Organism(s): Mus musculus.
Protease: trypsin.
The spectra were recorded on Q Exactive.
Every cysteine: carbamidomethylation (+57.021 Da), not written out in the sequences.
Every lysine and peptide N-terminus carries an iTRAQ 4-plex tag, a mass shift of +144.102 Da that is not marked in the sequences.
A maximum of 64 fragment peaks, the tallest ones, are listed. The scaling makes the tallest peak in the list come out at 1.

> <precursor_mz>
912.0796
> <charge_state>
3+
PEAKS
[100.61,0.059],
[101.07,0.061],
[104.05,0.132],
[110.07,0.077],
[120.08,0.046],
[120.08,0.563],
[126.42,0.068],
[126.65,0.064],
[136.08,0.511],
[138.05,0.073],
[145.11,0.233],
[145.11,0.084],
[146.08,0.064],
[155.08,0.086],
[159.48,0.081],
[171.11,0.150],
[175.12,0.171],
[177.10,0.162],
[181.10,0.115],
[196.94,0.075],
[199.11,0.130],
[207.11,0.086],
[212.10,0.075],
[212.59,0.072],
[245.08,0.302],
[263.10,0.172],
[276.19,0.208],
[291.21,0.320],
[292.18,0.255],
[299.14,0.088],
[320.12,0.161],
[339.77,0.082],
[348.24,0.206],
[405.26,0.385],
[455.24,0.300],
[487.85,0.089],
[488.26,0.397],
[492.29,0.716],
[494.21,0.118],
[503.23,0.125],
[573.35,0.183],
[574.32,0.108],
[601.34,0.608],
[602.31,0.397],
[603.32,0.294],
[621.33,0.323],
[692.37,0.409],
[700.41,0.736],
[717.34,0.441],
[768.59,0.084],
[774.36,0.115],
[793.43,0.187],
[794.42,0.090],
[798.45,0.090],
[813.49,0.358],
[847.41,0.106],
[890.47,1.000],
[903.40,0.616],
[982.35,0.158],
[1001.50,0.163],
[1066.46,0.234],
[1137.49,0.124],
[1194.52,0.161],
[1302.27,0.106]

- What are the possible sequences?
  1. FYFN(+0.98)GEYAGFDEMQPTAESGGK [0.99]

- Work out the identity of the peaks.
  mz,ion
101.07,imm Q
104.05,imm M
120.08,imm F
136.08,imm Y
145.11,whole tag
171.11,internal-PT-CO
181.10,internal-PT-H2O
199.11,internal-PT
245.08,internal-DE
263.10,internal-FN(+0.98)
291.21,y1
292.18,b1
320.12,internal-FN(+0.98)G
348.24,y2
405.26,y3
455.24,b2
492.29,y4
574.32,a3
602.31,b3
603.32,y5-H2O
621.33,y5
692.37,y6
717.34,b4
774.36,b5
890.47,y8
903.40,b6
1001.50,y9-NH3
1066.46,b7
1137.49,b8
1194.52,b9

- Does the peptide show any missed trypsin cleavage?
  Missed cleavages: none.